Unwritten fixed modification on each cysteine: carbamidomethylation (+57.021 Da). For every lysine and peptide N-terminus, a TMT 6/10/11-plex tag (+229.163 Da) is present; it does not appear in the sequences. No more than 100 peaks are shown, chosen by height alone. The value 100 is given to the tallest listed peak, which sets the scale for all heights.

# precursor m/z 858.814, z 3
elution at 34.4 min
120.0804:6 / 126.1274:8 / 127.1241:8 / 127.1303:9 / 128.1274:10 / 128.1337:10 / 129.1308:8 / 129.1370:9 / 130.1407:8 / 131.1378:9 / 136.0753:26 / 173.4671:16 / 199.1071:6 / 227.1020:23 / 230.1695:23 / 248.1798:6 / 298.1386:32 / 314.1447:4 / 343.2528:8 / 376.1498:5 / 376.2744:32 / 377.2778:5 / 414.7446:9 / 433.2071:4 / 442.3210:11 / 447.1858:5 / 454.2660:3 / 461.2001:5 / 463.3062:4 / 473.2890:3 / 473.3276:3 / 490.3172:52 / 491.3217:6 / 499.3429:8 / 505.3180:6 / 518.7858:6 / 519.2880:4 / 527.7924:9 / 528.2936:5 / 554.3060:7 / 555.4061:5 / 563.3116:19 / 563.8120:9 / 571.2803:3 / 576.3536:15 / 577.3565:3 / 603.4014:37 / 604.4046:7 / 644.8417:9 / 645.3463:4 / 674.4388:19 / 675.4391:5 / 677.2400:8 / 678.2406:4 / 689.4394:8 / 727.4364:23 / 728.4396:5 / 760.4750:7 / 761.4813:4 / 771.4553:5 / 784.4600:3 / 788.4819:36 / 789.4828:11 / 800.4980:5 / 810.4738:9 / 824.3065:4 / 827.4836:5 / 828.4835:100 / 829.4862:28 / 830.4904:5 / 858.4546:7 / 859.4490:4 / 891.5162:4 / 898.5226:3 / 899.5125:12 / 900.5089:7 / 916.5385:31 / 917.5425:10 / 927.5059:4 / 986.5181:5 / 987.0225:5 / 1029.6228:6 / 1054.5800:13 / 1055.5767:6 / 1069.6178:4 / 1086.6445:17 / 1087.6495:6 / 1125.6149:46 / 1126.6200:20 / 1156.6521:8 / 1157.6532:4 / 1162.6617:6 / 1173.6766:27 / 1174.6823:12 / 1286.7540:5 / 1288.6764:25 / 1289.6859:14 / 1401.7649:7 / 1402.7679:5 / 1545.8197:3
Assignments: 376.2744 y1 +K, 490.3172 y2 +N, 603.4014 y3 +I, 674.4388 y4 +A, 788.4819 y5 +N, 916.5385 y6 +Q, 1029.6228 y7 +I, 1086.6445 y8 +G, 1173.6766 y9 +S, 1286.7540 y10 +I, 343.2528 b1 +L, 442.3210 b2 +V, 499.3429 b3 +G, 727.4364 b5 +PM, 828.4835 b6 +T, 1054.5800 b8 +PE, 1125.6149 b9 +A, 1288.6764 b10 +Y, 1401.7649 b11 +I, 1545.8197 b13 +SG, 473.2890 y2-NH3, 771.4553 y5-NH3, 899.5125 y6-NH3, 1069.6178 y8-NH3, 1156.6521 y9-NH3, 810.4738 b6-H2O, 199.1071 internal TP, 227.1020 internal PE, 298.1386 internal PEA, 314.1447 internal QNA, 461.2001 internal PEAY, 136.0753 imm Y, 230.1695 whole tag, 126.1274 tag reporter, 127.1241 tag reporter, 127.1303 tag reporter, 128.1274 tag reporter, 128.1337 tag reporter, 129.1308 tag reporter, 129.1370 tag reporter, 130.1407 tag reporter, 131.1378 tag reporter, 377.2778 y1 isotope, 491.3217 y2 isotope, 604.4046 y3 isotope, 675.4391 y4 isotope, 728.4396 b5 isotope, 789.4828 y5 isotope, 829.4862 b6 isotope, 830.4904 b6 2nd isotope, 900.5089 y6-NH3 isotope, 917.5425 y6 isotope, 1055.5767 b8 isotope, 1087.6495 y8 isotope, 1126.6200 b9 isotope, 1157.6532 y9-NH3 isotope, 1174.6823 y9 isotope, 1289.6859 b10 isotope, 1402.7679 b11 isotope
Peptide candidates:
1. LVGPMTPEAYISGIQNAINK, firm
Mods: only the fixed ones
Chemical formula: C110[13C]8H194N26[15N]2O33S
Calculated mass: 2573.4293 Da
Bonds covered: 17 of 19
Protein match: UAS domain-containing protein (CTHT_0011650, G0S0Y2)
Organism: Chaetomium thermophilum
Neutral mass: 2573.420 Da

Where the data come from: Material from Thermochaetoides thermophila was analysed. Proteolysis was carried out with trypsin. Setup: Q Exactive Plus, HCD.